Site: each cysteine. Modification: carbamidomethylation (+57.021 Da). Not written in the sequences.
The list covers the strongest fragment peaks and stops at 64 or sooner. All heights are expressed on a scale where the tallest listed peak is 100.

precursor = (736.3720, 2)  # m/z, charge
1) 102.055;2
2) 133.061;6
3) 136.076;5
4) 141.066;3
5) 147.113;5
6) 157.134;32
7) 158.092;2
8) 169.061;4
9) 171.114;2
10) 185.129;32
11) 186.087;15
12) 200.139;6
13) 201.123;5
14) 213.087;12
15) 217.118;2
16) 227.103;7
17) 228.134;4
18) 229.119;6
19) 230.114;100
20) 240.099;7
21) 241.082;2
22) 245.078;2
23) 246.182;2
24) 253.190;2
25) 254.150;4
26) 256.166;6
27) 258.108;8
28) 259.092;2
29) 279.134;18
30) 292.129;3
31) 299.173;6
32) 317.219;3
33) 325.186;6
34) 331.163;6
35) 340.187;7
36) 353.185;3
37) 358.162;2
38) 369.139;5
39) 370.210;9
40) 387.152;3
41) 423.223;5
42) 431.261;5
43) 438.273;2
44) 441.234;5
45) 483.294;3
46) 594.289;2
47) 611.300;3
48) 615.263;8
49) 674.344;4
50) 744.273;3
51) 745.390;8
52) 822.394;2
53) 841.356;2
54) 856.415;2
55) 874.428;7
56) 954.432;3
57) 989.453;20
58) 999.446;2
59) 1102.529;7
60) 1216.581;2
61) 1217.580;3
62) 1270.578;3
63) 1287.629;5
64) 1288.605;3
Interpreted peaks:
y1 147.113
y2 246.182
y3 317.219
y4 431.261
y6 674.344
y7 745.390
y8 874.428
y9 989.453
y10 1102.529
y11 1216.581
y12 1287.629
b2 185.129
b3 256.166
b4 370.210
b5 483.294
y8-H2O 856.415
b4-NH3 353.185
a2 157.134
internal-LAN 299.173
internal-IDE 358.162
E immonium 102.055
y11 13C 1217.580
Peptide: ALANIDEANENAVK
Conf.: 99%
Also possible: nothing close
Molecular formula: C61H102N18O24
Theoretical neutral mass: 1470.7314 Da
Share of listed intensity explained: 36%
Cleavages seen: 11 of 13
Stretches of unproven order: A1-L2, N9-E10

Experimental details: Enzymatic digestion was performed using trypsin. For these measurements the instrument was Q Exactive HF and fragmentation was done by HCD.